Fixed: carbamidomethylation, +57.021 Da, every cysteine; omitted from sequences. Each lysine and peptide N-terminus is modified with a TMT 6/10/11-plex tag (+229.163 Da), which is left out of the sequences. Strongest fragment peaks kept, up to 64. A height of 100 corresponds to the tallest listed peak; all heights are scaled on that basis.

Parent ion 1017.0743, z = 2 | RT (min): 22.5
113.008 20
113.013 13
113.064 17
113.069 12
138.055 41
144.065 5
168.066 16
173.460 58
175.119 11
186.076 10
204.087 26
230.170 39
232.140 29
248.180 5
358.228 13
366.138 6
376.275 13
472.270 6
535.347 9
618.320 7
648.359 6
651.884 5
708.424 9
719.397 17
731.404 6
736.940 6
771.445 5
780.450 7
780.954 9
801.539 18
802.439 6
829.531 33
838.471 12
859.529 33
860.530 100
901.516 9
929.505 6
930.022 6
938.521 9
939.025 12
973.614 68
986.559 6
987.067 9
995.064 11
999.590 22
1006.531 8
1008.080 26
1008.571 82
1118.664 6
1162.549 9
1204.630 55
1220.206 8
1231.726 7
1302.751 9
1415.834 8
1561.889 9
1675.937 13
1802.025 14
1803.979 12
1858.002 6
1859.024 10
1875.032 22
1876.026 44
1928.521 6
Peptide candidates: {"QNKPTGFALGSIEGR": "fairly high"}
PTMs: only the fixed ones | Monoisotopic mass: 2032.1471 Da | Precursor mass error: -6.4 ppm | Matched intensity: 42% | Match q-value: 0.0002 | Protein: mRNA export factor RAE1 (RAE1, P78406) | Order not fixed by the main ion series: P4-T5, G6-F7, I12-E13
Assigned peaks:
mz,ion
175.12,y1
232.14,y2
618.32,y6
731.40,y7
802.44,y8
1006.53,y10
1204.63,y12
1561.89,y13
1675.94,y14
838.47,y14^2+
358.23,b1
472.27,b2
829.53,b3
1231.73,b7
1302.75,b8
651.88,b8^2+
1415.83,b9
708.42,b9^2+
736.94,b10^2+
780.45,b11^2+
1802.03,b13
901.52,b13^2+
1859.02,b14
930.02,b14^2+
771.45,b11-H2O^2+
801.54,a3
1008.08,p-H2O^2+
1008.57,p-NH3^2+
230.17,whole tag
780.95,b11^2+ isotope

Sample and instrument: Material from Homo sapiens was analysed. Sample details: material: sperm from semen; clinical group: normal. Digest: trypsin. Fragment spectra were generated by HCD and measured on Orbitrap Fusion.